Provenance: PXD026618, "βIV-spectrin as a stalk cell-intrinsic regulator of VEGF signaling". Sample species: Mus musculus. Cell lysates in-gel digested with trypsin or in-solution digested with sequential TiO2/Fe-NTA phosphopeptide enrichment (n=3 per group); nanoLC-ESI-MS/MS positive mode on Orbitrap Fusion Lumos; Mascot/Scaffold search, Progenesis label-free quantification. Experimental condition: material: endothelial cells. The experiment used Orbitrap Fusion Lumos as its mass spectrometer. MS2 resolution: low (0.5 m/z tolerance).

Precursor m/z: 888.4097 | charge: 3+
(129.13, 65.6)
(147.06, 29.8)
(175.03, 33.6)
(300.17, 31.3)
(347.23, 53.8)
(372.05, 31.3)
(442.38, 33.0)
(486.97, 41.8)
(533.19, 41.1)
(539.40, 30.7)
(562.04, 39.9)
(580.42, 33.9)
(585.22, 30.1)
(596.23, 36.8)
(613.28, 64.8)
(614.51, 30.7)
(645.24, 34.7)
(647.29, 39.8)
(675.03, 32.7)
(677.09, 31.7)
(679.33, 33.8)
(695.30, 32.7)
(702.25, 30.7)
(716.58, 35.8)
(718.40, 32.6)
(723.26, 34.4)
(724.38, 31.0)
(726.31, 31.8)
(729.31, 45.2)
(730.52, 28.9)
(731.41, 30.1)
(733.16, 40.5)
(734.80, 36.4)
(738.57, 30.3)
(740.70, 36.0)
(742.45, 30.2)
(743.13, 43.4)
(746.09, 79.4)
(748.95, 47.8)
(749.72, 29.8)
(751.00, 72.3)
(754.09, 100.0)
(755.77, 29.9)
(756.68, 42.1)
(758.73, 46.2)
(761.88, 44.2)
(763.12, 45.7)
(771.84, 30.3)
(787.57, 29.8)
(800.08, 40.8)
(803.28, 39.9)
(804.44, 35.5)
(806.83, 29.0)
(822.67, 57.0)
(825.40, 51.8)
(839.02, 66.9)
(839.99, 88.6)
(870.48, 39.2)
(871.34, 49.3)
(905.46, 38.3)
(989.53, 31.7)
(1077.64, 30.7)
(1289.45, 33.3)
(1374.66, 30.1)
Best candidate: none found